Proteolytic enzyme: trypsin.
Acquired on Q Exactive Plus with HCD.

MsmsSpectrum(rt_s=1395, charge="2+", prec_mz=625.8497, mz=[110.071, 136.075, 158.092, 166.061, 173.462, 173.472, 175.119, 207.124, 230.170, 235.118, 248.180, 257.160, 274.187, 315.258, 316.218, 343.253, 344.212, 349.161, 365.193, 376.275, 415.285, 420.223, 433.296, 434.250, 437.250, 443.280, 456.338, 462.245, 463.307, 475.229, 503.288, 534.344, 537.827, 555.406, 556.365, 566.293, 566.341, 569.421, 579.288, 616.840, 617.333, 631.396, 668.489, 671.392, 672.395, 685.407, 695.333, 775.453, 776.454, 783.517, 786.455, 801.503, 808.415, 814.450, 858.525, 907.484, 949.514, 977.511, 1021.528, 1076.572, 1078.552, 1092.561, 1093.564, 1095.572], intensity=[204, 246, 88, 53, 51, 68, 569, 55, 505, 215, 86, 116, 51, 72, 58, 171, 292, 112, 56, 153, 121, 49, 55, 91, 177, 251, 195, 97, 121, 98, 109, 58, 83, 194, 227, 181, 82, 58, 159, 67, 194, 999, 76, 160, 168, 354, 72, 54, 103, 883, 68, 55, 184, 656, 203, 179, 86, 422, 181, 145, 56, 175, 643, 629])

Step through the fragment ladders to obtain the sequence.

The precursor's neutral mass is 1249.685 Da, given m/z 625.8497 and charge 2+.

y series, reading in from the C-terminus, initial value water plus a proton (19.018):
y1 175.119: +156.101 = R
y2 274.187: +99.068 = V
y3 437.250: +163.063 = Y
y4 566.293: +129.043 = E
y5 695.333: +129.040 = E
y6 808.415: +113.082 = L/I
y7 907.484: +99.069 = V
Subtract the last y ion from the whole peptide (MH+): 343.21 = N with the terminal +229.16

Beginning at a proton (1.007), read the b ions from the N-terminus:
b1 344.212: +343.205 = N with the terminal +229.16
b2 443.280: +99.068 = V
b3 556.365: +113.085 = L/I
b4 685.407: +129.042 = E
b5 814.450: +129.043 = E
b6 977.511: +163.061 = Y
b7 1076.572: +99.061 = V
Between the last b ion and the whole peptide (MH+ - H2O): 156.11 = R

[TMT6plex]-NVLEEYVR matches; calculated mass 1249.687 Da. Telling L from I takes more than these masses.

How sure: 99%
Interpreted peaks: 814.450 -> b5, 175.119 -> y1, 230.170 -> intact tag, 977.511 -> b6, 685.407 -> b4, 344.212 -> b1, 443.280 -> b2, 136.075 -> Imm-Y, 556.365 -> b3, 617.333 -> precursor-NH3^2+, 808.415 -> y6, 566.293 -> y4, 907.484 -> y7, 437.250 -> y3, 1076.572 -> b7, 415.285 -> a2, 257.160 -> y2-NH3, 158.092 -> y1-NH3, 949.514 -> a6, 695.333 -> y5, 786.455 -> a5, 616.840 -> precursor-H2O^2+, 316.218 -> a1, 274.187 -> y2, 420.223 -> y3-NH3
Looks chimeric with: [TMT6plex]-IIVIDPHGGIPASK[TMT6plex] (3+), giving 376.275 -> y1, 456.338 -> b2, 463.307 -> y2, 534.344 -> y3, 555.406 -> b3, 631.396 -> y4, 668.489 -> b4, 783.517 -> b5, 801.503 -> y6, 858.525 -> y7